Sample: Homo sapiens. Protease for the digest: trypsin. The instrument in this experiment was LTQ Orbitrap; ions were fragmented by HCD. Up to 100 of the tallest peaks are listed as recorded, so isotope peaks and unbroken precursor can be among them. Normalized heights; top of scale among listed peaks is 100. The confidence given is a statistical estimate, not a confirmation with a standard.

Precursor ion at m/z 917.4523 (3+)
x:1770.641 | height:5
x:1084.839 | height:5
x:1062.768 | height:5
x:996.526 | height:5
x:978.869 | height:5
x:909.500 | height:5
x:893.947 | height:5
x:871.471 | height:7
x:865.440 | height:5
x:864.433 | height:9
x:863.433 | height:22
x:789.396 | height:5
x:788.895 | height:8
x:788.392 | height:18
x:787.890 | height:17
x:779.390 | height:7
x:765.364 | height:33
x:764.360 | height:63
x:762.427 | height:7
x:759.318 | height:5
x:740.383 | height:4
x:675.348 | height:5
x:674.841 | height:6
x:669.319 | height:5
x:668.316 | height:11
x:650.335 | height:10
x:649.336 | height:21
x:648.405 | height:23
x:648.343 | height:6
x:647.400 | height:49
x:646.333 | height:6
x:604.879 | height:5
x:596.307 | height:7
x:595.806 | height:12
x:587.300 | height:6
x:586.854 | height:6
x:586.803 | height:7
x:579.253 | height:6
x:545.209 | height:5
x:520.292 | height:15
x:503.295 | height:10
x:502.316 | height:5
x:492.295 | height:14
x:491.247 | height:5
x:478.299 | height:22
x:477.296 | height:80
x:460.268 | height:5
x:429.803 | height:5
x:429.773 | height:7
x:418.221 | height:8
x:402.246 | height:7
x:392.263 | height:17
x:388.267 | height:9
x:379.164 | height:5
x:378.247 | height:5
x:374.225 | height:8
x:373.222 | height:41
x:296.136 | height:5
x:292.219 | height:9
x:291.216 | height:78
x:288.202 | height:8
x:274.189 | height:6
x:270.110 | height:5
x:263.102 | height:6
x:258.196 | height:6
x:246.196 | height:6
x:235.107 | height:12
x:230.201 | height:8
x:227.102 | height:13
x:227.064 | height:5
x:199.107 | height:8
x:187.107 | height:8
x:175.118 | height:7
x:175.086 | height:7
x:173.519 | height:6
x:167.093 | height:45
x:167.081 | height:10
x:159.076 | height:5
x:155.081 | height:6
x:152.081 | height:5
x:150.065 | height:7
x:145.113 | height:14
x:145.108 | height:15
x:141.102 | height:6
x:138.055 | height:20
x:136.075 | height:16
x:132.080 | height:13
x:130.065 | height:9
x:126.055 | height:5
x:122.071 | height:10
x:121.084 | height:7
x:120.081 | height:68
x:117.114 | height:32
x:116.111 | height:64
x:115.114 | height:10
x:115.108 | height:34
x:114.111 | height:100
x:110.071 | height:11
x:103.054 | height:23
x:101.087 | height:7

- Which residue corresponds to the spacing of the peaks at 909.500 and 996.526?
  Difference 87.026, in line with serine (S) (residue mass 87.032).

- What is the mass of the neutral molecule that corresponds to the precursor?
  2749.335 Da, from (m/z − 1.00728) × 3.

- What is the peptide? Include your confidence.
  [+144.1021]-IDFEDVIAEPEGTH[+57.0215]SFDGIWK[+144.1021], 0.90

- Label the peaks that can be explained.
  291.216: y1 +K[+144.1021] | 477.296: y2 +W | 647.400: y4 +GI | 762.427: y5 +D | 909.500: y6 +F | 996.526: y7 +S | 595.806: y8++ +H[+57.0215] | 646.333: y9++ +T | 674.841: y10++ +G | 787.890: y12++ +PE | 258.196: b1 +[+144.1021]-I | 373.222: b2 +D | 520.292: b3 +F | 649.336: b4 +E | 764.360: b5 +D | 863.433: b6 +V | 274.189: y1-NH3 | 460.268: y2-NH3 | 586.803: y8-H2O++ | 779.390: y12-NH3++ | 230.201: a1 | 492.295: a3 | 159.076: internal GT | 199.107: internal EP-CO | 227.102: internal EP | 235.107: internal SF | 263.102: internal DF | 296.136: internal TH[+57.0215] | 579.253: internal PEGTH[+57.0215] | 110.071: Imm-H | 120.081: Imm-F | 145.108: cleaved tag | 114.111: reporter | 115.108: reporter | 115.114: reporter | 116.111: reporter | 117.114: reporter | 121.084: Imm-F iso1 | 292.219: y1 iso1 | 374.225: b2 iso1 | 478.299: y2 iso1 | 587.300: y8-H2O++ iso1 | 596.307: y8++ iso1 | 648.405: y4 iso1 | 650.335: b4 iso1 | 675.348: y10++ iso1 | 765.364: b5 iso1 | 788.392: y12++ iso1 | 788.895: y12++ iso2 | 789.396: y12++ iso3 | 864.433: b6 iso1 | 865.440: b6 iso2

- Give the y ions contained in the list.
  y1, y2, y4, y5, y6, y7, y8, y9, y10 and y12.

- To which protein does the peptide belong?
  Caveolin-1 (CAV1, Q03135), residues 66 to 86.

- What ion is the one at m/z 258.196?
  The peak at m/z 258.196 is b1: the first residue (I), charge 1+.